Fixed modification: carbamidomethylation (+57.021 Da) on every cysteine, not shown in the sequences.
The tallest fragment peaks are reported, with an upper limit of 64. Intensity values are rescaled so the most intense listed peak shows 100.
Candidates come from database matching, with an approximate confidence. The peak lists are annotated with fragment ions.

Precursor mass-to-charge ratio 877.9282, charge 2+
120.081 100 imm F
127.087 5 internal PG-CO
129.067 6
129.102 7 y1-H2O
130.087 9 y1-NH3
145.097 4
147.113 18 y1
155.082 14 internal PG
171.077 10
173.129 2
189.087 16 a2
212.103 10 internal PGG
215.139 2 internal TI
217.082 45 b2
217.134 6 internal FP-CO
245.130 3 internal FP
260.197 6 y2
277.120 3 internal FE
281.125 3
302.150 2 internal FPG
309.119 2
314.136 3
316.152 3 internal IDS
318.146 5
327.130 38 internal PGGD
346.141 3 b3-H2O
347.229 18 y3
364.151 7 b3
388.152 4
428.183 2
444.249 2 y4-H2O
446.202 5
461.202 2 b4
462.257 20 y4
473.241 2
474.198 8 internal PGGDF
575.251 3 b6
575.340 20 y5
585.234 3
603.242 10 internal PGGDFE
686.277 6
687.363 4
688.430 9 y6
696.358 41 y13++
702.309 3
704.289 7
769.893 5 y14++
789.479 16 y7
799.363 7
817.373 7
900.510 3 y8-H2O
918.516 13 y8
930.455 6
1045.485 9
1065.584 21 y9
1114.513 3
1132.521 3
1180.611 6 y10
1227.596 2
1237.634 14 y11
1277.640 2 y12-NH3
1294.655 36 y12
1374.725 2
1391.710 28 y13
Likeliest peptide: TDFPGGDFETIIDSIK
Certainty: 99%
Also possible: -
Precursor error: +0.5 ppm
Matched intensity: 84%
Bond coverage: 14 of 15
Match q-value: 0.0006

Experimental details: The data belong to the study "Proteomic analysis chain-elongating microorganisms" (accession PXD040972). Experimental condition: organism: Clostridium kluyveri-dominated enrichment culture; material: cell pellet; medium: mineral medium. Enzyme used for proteolysis: trypsin. The measurements used Q Exactive as the mass spectrometer and HCD for fragmentation.